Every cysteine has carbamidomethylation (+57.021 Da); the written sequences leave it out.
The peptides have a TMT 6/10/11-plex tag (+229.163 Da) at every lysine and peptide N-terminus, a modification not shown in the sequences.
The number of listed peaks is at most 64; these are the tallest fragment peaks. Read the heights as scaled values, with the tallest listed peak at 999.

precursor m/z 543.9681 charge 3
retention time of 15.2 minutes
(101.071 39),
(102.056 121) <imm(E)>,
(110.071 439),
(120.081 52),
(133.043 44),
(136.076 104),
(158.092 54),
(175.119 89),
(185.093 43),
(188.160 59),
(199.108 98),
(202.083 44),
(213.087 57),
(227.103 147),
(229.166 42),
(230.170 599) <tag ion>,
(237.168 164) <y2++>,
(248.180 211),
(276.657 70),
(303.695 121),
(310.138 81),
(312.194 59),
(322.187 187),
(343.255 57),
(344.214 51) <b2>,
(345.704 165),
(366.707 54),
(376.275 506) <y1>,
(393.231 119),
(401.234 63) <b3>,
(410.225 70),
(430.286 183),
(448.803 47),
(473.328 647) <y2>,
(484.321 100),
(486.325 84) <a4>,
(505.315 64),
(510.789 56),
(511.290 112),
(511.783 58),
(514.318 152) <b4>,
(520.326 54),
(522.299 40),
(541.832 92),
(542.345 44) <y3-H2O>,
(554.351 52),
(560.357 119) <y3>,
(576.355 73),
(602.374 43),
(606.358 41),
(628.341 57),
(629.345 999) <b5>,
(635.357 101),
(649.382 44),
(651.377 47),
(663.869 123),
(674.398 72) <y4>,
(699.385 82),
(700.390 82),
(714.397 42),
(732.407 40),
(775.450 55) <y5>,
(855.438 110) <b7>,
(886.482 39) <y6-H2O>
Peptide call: GGGLDPETNSPK, 99%
Chemical formula: C64[13C]8H118N16[15N]2O24; Precursor mass error: +3.0 ppm; Precursor neutral mass: 1628.882 Da; Residues the ladder does not order: G1-G2, P6-E7

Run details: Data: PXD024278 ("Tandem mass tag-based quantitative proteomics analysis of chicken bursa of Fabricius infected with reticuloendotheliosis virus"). This one is from Gallus gallus. Digestion was done with trypsin. Measured on Q Exactive Plus (HCD).